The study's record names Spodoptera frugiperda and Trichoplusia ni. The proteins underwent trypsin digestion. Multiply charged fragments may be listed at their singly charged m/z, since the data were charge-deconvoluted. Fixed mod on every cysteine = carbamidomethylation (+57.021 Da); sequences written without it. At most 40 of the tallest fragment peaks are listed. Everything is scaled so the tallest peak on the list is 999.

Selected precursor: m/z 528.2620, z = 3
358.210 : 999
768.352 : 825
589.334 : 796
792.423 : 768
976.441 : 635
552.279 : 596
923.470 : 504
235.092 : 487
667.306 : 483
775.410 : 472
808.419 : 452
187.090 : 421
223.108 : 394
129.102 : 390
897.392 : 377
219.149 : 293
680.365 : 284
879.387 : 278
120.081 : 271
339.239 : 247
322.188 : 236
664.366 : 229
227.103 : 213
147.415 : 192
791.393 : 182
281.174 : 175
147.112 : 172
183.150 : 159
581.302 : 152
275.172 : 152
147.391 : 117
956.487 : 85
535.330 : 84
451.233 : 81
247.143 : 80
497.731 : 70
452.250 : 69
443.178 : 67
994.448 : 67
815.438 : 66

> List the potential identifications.
SYKPIPETDTEFR 0.99

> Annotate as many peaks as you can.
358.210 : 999 [unassigned]
768.352 : 825 [y6+]
589.334 : 796 [b5+]
792.423 : 768 [unassigned]
976.441 : 635 [y8-H2O+]
552.279 : 596 [y4+]
923.470 : 504 [unassigned]
235.092 : 487 [unassigned]
667.306 : 483 [y5+]
775.410 : 472 [unassigned]
808.419 : 452 [unassigned]
187.090 : 421 [unassigned]
223.108 : 394 [a2+]
129.102 : 390 [unassigned]
897.392 : 377 [y7+]
219.149 : 293 [unassigned]
680.365 : 284 [unassigned]
879.387 : 278 [y7-H2O+]
120.081 : 271 [imm(F)]
339.239 : 247 [int. KPI]
322.188 : 236 [y2+]
664.366 : 229 [unassigned]
227.103 : 213 [int. PE]
147.415 : 192 [unassigned]
791.393 : 182 [unassigned]
281.174 : 175 [unassigned]
147.112 : 172 [unassigned]
183.150 : 159 [unassigned]
581.302 : 152 [unassigned]
275.172 : 152 [unassigned]
147.391 : 117 [unassigned]
956.487 : 85 [unassigned]
535.330 : 84 [unassigned]
451.233 : 81 [y3+]
247.143 : 80 [unassigned]
497.731 : 70 [y8++]
452.250 : 69 [unassigned]
443.178 : 67 [int. PETD]
994.448 : 67 [y8+]
815.438 : 66 [b7+]

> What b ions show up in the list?
b5 and b7.

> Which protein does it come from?
alpha-glucosidase (LOC113492491, A0A7E5VBV1, Trichoplusia ni), residues 24 to 36.